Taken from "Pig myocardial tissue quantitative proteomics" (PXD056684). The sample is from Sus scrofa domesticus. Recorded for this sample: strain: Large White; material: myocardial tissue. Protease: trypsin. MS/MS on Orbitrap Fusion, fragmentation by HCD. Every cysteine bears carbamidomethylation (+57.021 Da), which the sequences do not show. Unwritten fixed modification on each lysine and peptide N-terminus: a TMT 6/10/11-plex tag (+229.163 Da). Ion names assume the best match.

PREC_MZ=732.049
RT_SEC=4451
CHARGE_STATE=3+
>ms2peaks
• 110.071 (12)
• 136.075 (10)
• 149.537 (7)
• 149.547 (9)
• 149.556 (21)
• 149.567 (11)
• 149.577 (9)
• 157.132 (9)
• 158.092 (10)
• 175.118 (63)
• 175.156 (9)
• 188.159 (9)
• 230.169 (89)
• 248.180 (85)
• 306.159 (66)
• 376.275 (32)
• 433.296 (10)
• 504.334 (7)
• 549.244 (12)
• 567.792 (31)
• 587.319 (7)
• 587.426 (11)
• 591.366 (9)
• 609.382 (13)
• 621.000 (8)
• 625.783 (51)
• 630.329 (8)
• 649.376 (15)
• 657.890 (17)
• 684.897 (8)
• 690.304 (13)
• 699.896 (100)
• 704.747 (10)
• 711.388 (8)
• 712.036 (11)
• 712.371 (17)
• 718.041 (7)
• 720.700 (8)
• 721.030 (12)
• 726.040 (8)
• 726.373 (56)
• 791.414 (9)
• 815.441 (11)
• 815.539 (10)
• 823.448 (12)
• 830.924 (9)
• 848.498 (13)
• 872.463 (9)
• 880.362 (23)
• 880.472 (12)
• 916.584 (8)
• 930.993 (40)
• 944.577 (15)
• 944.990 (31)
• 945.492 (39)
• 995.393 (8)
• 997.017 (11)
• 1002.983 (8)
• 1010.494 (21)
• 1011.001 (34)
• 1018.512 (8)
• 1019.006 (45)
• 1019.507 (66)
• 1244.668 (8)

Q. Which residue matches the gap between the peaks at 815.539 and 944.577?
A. The gap amounts to 129.038; the matching residue is glutamate (E) at residue mass 129.043.

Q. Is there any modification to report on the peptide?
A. No modifications to list.

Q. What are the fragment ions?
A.
- 175.118: y1
- 306.159: y2
- 549.244: y4
- 880.362: y7
- 995.393: y8
- 625.783: y10++
- 690.304: y11++
- 587.426: b1
- 815.539: b3
- 944.577: b4
- 657.890: b7++
- 823.448: b10++
- 880.472: b11++
- 944.990: b12++
- 158.092: y1-NH3
- 591.366: b6-H2O++
- 649.376: b7-NH3++
- 684.897: b8-NH3++
- 916.584: a4
- 726.040: p-H2O+++
- 726.373: p-NH3+++
- 230.169: intact tag
- 945.492: b12++ isotope

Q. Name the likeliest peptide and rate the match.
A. KVEEVRDAMENEMR
Certainty: 0.99